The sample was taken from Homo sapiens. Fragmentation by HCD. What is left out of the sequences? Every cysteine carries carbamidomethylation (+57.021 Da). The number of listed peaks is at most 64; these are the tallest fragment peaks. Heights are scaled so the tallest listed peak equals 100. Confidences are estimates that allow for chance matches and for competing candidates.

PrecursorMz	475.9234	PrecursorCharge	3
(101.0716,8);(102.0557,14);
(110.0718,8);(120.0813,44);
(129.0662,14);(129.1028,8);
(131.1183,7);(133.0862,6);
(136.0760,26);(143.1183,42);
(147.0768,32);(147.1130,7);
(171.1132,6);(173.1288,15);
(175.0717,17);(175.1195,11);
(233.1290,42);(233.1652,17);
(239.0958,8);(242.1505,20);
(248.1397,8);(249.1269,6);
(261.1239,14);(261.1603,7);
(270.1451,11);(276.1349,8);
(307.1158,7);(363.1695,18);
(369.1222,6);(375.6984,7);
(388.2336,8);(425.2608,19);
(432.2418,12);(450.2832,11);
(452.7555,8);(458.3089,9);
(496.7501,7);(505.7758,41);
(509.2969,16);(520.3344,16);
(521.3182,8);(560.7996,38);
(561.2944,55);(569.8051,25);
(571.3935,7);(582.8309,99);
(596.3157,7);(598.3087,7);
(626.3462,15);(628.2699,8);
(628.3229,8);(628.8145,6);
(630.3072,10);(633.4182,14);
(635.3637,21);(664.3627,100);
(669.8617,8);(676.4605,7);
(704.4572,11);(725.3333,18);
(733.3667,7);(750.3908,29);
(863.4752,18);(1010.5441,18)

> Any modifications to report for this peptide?
No.

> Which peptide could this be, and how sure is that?
SSIQFLDNAFRK (high)

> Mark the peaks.
147.1130: y1 | 450.2832: y3 | 521.3182: y4 | 261.1603: y4^2 | 635.3637: y5 | 750.3908: y6 | 375.6984: y6^2 | 863.4752: y7 | 432.2418: y7^2 | 1010.5441: y8 | 505.7758: y8^2 | 569.8051: y9^2 | 626.3462: y10^2 | 669.8617: y11^2 | 175.0717: b2 | 129.1028: y1-18 | 733.3667: y6-17 | 560.7996: y9-18^2 | 561.2944: y9-17^2 | 270.1451: b3-18 | 147.0768: a2 | 101.0716: imm(Q) | 120.0813: imm(F)

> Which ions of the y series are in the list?
y1, y3, y4, y5, y6, y7, y8, y9, y10 and y11.

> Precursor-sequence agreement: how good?
Calc. m/z 475.9210, error +5.0 ppm.